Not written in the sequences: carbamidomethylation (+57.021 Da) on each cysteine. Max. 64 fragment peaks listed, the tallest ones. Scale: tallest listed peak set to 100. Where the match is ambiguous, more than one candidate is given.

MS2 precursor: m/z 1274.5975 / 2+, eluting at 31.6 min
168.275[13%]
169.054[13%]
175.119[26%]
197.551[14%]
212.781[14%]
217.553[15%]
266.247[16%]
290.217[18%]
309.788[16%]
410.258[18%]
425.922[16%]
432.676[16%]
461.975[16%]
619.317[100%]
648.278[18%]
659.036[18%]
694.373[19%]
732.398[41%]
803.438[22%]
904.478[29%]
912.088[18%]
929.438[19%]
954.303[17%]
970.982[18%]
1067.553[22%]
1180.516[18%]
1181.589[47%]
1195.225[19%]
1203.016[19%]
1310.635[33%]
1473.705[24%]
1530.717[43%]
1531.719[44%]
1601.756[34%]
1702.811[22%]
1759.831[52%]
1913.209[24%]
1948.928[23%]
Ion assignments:
y6 619.317
y17 1759.831
y11 1181.589
y14 M+1 1531.719
y14 1530.717
y7 732.398
y15 1601.756
y12 1310.635
y9 904.478
y1 175.119
y13 1473.705
y16 1702.811
y8 803.438
y10 1067.553
b10-H2O 929.438
Sequence: GTINNTSTGTAGYENYTAISTNAAR, 99%
Modified residues: none
Precursor mass error: -1.3 ppm
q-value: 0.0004
Protein: Peptidase family M4, thermolysin (Fjoh_0886, A5FLJ5)
Residues: 711-735
Precursor neutral mass: 2547.180 Da
Residues the ladder does not order: G1-T8, S20-A24

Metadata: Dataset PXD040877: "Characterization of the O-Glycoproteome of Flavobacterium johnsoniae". Organism: Flavobacterium johnsoniae UW101. The sample: strain: UW101; extract: SDS-PAGE gel bands, trypsin digest. Peptides were generated by digestion with trypsin. Measured on Orbitrap Fusion Lumos.